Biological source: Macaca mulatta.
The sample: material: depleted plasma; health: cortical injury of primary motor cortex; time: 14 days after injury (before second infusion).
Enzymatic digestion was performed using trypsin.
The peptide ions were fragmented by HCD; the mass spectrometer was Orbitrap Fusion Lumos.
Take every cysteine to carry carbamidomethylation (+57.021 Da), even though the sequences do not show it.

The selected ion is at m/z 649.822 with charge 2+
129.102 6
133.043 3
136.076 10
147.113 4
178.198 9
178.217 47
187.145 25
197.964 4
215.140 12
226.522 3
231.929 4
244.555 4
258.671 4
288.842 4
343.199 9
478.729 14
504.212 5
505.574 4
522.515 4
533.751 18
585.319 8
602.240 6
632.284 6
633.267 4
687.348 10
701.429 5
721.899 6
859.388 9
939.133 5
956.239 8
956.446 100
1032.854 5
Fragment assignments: y7+ = 687.348, y9+ = 859.388, y10++ = 478.729, b2+ = 215.140, b3+ = 343.199, b10+ = 956.446, y11-H2O++ = 533.751, a2+ = 187.145
Best match: TLQPGDGEASAPR (prob. 90%)
Intensity explained: 54%
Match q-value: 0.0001